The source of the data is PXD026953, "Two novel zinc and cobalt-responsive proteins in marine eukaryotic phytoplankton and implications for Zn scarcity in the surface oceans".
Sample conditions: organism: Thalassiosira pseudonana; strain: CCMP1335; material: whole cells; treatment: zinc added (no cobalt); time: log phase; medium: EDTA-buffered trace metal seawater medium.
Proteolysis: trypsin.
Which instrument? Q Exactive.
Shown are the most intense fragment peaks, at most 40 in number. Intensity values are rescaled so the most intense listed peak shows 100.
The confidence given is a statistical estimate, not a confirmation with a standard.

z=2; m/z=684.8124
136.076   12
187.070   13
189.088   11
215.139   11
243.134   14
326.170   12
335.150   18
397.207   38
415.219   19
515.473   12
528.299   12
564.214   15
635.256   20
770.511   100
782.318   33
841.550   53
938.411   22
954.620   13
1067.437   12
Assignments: 189.088: b2 | 335.150: y2 | 564.214: y5 | 635.256: y6 | 782.318: y7 | 938.411: y9 | 1067.437: y10
Call: TSIEGVFAGGDC(cam)R (0.99)
Modifications: carbamidomethylation on C12 | Mass error: -2.7 ppm | Source protein: Glutamate synthase (gltD, B8C4A8) | Order not fixed by the main ion series: T1-S2, G5-V6, G9-D11, C12-R13